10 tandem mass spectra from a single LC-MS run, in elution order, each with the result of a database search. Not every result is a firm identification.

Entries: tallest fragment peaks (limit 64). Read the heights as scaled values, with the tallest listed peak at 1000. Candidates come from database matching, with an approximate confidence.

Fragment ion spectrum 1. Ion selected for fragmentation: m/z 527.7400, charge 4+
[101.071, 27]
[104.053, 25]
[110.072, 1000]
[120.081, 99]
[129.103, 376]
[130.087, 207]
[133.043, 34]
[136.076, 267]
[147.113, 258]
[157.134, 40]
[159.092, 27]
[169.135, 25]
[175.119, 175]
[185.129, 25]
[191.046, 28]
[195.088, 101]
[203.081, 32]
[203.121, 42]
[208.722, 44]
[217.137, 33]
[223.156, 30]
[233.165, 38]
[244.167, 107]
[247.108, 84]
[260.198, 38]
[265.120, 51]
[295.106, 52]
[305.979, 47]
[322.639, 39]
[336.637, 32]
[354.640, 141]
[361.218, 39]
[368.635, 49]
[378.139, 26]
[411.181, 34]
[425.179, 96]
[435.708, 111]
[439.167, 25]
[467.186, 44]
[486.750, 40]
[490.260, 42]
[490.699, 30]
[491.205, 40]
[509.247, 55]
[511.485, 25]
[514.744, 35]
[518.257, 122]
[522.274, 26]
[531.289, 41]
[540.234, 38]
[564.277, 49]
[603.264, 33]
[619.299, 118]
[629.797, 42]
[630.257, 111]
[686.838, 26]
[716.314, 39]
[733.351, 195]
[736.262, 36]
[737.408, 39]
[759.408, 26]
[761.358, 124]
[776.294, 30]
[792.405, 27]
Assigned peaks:
- y1, 175.12
- y3, 361.22
- y4, 490.26
- y5, 619.30
- y6, 733.35
- y7++, 435.71
- y9++, 514.74
- y10++, 564.28
- y11++, 629.80
- b2, 195.09
- b6, 736.26
- b6++, 368.64
- b7++, 425.18
- b8++, 490.70
- b9++, 540.23
- prec-CH4SO++++, 511.49
- int. C(+57.02)HL, 411.18
- imm M, 104.05
- imm H, 110.07
- imm C(cam), 133.04
- b8++ isotope, 491.21
Interpretation: HGPM(+15.99)C(+57.02)HLMVASHNEESVR isolated at M+1 0.98
Intensity explained: 43%
Organism: Homo sapiens
Observed mass: 2106.931 Da (M+1 peak)

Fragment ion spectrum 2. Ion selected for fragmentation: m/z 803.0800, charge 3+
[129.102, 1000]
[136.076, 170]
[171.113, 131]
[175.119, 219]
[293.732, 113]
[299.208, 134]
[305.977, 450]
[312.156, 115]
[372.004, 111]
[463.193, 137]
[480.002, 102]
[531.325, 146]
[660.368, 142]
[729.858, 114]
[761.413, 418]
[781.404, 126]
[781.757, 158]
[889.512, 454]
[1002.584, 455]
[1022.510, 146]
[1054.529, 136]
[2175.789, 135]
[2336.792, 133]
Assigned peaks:
- y1, 175.12
- y5, 531.33
- y6, 660.37
- y7, 761.41
- y8, 889.51
- y18++, 1054.53
- b3, 299.21
- int. AV, 171.11
Interpretation: KAVAEIEEM(+15.99)C(+57.02)NILKTEGVTVR isolated at M+1 0.80; else KAVAEIEEM(+15.99)C(+57.02)N(+0.98)ILKTEGVTVR 0.10
Organism: Homo sapiens
Observed mass: 2406.218 Da (M+1 peak)

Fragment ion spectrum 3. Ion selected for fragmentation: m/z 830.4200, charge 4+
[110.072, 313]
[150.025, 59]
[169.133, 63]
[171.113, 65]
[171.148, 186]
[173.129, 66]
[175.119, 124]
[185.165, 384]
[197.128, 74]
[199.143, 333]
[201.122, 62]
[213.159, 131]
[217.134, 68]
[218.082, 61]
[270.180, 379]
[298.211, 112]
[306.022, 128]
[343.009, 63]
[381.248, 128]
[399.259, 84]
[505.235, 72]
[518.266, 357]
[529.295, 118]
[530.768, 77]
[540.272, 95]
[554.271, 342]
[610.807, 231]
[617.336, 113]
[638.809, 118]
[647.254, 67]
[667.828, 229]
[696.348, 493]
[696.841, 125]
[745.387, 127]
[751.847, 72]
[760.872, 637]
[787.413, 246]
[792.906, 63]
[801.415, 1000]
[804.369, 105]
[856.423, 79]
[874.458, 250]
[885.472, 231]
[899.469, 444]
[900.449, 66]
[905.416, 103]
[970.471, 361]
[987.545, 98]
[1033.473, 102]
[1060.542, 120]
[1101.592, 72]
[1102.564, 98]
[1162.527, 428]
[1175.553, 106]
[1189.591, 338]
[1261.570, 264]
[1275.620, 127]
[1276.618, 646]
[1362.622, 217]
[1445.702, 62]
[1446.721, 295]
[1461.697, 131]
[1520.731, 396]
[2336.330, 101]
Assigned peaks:
- y1, 175.12
- y4, 505.24
- y7, 874.46
- y9, 1060.54
- y9++, 530.77
- y10, 1175.55
- y11, 1276.62
- y11++, 638.81
- y13, 1520.73
- y13++, 760.87
- b4, 529.30
- b8, 970.47
- b9++, 554.27
- b10++, 610.81
- b11++, 667.83
- b12++, 696.35
- b14++, 801.42
- b16++, 899.47
- b14-NH3++, 792.91
- int. PV-CO, 169.13
- int. VI-CO, 185.17
- int. PV, 197.13
- int. VI, 213.16
- imm H, 110.07
Interpretation: C(+57.02)RVIPSQEHLNGPLPVPFTN(+0.98)GEIQKENSR isolated at M+1 0.90
Intensity explained: 53%
Organism: Homo sapiens
Observed mass: 3317.651 Da (M+1 peak)

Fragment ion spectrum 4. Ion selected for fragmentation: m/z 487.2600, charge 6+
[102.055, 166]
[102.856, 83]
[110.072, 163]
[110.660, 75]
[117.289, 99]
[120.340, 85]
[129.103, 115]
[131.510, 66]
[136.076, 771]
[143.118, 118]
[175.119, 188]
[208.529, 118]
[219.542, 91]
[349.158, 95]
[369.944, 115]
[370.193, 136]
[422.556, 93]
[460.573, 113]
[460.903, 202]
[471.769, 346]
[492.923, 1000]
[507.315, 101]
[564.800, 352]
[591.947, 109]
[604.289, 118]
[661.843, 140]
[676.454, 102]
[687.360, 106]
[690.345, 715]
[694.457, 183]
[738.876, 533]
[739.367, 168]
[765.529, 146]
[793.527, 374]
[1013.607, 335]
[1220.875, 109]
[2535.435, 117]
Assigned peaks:
- y1, 175.12
- y5, 687.36
- y7++, 471.77
- y9++, 564.80
- y10+++, 422.56
- y11++, 661.84
- y12++, 690.35
- y12+++, 460.57
- y13++, 738.88
- y13+++, 492.92
- b6, 694.46
- b7, 793.53
- b9, 1013.61
- b9++, 507.32
- b6-H2O, 676.45
- imm E, 102.06
- imm H, 110.07
- imm Y, 136.08
- y12+++ isotope, 460.90
Interpretation: IIRPLTVYGLEDAPGGHGEVRFEHVR isolated at M+1 0.90
Intensity explained: 75%
Organism: Homo sapiens
Observed mass: 2917.516 Da (M+1 peak)

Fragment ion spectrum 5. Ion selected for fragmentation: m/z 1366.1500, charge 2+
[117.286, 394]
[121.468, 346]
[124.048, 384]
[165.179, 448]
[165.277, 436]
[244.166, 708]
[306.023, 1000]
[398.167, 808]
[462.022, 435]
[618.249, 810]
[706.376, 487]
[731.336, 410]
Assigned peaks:
- y2, 244.17
- y6, 706.38
- b4, 398.17
- b6, 618.25
- b7, 731.34
Interpretation: (+26.02)-EGGQYGLVAAC(+57.02)AAGGQGHAMIVEAYPK 0.40; else something unlisted 0.60
Observed mass: 2730.285 Da

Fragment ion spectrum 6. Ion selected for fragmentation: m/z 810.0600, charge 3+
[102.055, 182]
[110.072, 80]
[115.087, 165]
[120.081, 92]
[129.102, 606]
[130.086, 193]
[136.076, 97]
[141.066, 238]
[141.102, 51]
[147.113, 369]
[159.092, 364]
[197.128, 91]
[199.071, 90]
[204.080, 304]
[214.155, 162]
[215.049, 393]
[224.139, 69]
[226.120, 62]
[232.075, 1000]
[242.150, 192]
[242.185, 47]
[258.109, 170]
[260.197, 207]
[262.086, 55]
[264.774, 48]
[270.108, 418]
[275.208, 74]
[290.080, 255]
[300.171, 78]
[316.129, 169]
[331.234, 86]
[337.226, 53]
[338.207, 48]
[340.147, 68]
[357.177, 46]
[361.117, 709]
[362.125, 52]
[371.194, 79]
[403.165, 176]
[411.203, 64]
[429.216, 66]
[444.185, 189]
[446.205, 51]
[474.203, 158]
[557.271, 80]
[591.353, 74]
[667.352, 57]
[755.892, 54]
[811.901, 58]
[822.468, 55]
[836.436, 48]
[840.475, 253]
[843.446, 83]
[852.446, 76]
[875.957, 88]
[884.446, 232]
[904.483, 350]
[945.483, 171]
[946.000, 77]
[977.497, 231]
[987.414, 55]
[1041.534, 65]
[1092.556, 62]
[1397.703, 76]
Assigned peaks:
- y1, 147.11
- y2, 260.20
- y3, 331.23
- y5, 591.35
- y8, 904.48
- y9, 1041.53
- y12, 1397.70
- y13++, 755.89
- y15++, 884.45
- y16++, 977.50
- b2, 232.08
- b3, 361.12
- b4, 474.20
- y1-H2O, 129.10
- y1-NH3, 130.09
- y2-H2O, 242.19
- y15-CH4SO++, 852.45
- a2, 204.08
- a4, 446.21
- int. QI-CO, 214.16
- int. QI, 242.15
- int. EQ, 258.11
- int. C(+57.02)E-CO, 262.09
- int. C(+57.02)E, 290.08
- int. LW, 300.17
- int. WE, 316.13
- int. LQD, 357.18
- int. EQI, 371.19
- int. C(+57.02)EL, 403.17
- int. ELW-H2O, 411.20
- int. ELW, 429.22
- int. WEQ, 444.19
- int. LWEQ, 557.27
- imm E, 102.06
- imm H, 110.07
- imm W, 159.09
Interpretation: AC(+57.02)ELWEQILQDHPTDM(+15.99)LALK isolated at M+1 0.99
Intensity explained: 70%
Organism: Homo sapiens
Observed mass: 2427.158 Da (M+1 peak)

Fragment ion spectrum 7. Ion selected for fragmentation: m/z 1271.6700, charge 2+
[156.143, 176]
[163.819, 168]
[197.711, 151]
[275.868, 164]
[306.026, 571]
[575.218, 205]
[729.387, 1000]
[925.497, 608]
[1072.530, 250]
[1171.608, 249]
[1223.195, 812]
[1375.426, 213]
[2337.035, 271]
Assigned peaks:
- y6, 729.39
- y8, 925.50
- y9, 1072.53
- y10, 1171.61
Interpretation: LVTIMLANNETGIVM(+15.99)PVPEISQR isolated at M+1 0.20; else LVTIMLANN(+0.98)ETGIVM(+15.99)PVPEISQR 0.20; else LVTIMLAN(+0.98)NETGIVM(+15.99)PVPEISQR 0.15; else something unlisted 0.45
Observed mass: 2541.325 Da (M+1 peak)

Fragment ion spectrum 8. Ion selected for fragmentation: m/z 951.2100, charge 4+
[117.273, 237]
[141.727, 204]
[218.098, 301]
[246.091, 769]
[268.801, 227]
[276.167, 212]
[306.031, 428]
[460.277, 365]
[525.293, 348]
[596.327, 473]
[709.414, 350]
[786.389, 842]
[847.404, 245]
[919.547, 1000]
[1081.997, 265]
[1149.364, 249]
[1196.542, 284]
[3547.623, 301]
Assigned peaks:
- y5, 525.29
- y6, 596.33
- y7, 709.41
- y9, 919.55
- y9++, 460.28
Interpretation: GDVDMSEVEHFMPILMEKEEEGM(+15.99)LSPILAHGGVR isolated at M+3 0.20; else GDVDMSEVEHFMPILM(+15.99)EKEEEGMLSPILAHGGVR isolated at M+3 0.15; else GDVDM(+15.99)SEVEHFMPILMEKEEEGMLSPILAHGGVR isolated at M+3 0.15; else GDVDMSEVEHFM(+15.99)PILMEKEEEGMLSPILAHGGVR isolated at M+3 0.10; else something unlisted 0.40
Observed mass: 3800.811 Da (M+3 peak)

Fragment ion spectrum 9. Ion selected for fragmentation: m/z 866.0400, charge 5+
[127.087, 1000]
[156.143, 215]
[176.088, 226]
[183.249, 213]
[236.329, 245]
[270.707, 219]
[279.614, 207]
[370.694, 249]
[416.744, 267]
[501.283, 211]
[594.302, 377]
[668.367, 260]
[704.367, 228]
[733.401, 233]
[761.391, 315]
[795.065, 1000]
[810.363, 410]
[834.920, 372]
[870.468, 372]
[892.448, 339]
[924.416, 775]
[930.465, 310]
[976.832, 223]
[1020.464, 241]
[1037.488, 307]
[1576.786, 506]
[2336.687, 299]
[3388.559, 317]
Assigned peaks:
- y5, 594.30
- y7, 810.36
- y8, 924.42
- y9, 1037.49
- b7, 733.40
- b8++, 416.74
- b13++, 704.37
- b14++, 761.39
- b15++, 834.92
- y9-NH3, 1020.46
Interpretation: RAALPSHVVTM(+15.99)LDNFPTNLHPMSQLSAAVTALNSESNFAR isolated at M+2 0.50; else RAALPSHVVTM(+15.99)LDNFPTN(+0.98)LHPMSQLSAAVTALNSESNFAR isolated at M+1 0.10; else something unlisted 0.40
Observed mass: 4325.164 Da (M+2 peak)

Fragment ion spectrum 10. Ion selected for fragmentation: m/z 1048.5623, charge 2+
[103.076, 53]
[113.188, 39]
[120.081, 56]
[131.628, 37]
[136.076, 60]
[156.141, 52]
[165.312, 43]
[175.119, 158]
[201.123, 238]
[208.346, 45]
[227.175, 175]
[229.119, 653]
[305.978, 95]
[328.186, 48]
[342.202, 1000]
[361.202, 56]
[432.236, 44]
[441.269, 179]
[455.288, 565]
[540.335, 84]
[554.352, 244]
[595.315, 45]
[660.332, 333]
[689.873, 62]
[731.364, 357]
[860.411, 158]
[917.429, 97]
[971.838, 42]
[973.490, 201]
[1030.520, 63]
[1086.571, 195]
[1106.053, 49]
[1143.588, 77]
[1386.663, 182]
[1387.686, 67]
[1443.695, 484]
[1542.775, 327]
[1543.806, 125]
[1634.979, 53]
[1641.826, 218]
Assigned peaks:
- y1, 175.12
- y2, 361.20
- y3, 432.24
- y5, 660.33
- y6, 731.36
- y7, 860.41
- y8, 973.49
- y9, 1086.57
- y11, 1386.66
- y12, 1443.70
- y13, 1542.78
- y14, 1641.83
- b2, 229.12
- b3, 342.20
- b4, 455.29
- b5, 554.35
- a2, 201.12
- int. IL, 227.18
Interpretation: DILIVVGNE(+57.02)IIEAPMAWR 0.70; else something unlisted 0.30
Observed mass: 2095.110 Da

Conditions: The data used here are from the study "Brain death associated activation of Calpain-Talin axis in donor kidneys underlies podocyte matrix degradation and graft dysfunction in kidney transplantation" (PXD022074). Source organism: Homo sapiens. Conditions of this sample: run type: fraction series; material: kidney cortex biopsy, pooled; fraction: gel slice 14. The sample was digested using trypsin. Note that the instrument was Q Exactive HF.